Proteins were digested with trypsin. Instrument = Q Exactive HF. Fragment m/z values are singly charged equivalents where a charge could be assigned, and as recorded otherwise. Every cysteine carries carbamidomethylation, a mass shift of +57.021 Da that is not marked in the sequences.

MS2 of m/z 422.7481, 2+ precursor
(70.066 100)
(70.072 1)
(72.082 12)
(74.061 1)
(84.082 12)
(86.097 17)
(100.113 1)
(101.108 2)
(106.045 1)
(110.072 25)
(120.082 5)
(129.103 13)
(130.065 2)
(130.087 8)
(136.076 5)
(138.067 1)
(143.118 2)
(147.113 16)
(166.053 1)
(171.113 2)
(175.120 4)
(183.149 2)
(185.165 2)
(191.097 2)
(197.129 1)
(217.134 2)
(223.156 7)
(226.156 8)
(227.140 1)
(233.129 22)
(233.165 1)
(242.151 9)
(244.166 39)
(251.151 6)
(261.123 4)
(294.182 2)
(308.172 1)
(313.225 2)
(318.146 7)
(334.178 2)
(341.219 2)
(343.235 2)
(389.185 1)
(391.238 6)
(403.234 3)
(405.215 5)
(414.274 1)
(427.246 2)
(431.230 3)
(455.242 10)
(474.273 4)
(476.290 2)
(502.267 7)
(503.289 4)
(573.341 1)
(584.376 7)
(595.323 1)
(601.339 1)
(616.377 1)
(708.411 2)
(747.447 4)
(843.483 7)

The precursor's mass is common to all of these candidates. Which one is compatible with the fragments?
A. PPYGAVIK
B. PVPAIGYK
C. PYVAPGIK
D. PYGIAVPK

Selected: D, PYGIAVPK.

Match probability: 99%
Matched peaks: 70.066 -> immonium P, 244.166 -> y(2), 233.129 -> a(2), 86.097 -> immonium L/I, 147.113 -> y(1), 129.103 -> y(1)-H2O, 84.082 -> immonium K-NH3, 72.082 -> immonium V, 242.151 -> internal GIA, 226.156 -> y(2)-H2O, 130.087 -> y(1)-NH3, 584.376 -> y(6), 318.146 -> b(3), 502.267 -> b(5), 136.076 -> immonium Y, 405.215 -> internal YGIA, 474.273 -> a(5), 747.447 -> y(7), 261.123 -> b(2), 431.230 -> b(4), 403.234 -> a(4), 334.178 -> internal YGI, 101.108 -> immonium K, 341.219 -> internal GIAV, 143.118 -> internal GI-CO, 343.235 -> y(3), 171.113 -> internal GI, 197.129 -> internal VP, 573.341 -> a(6), 601.339 -> b(6), 414.274 -> y(4), 227.140 -> y(2)-NH3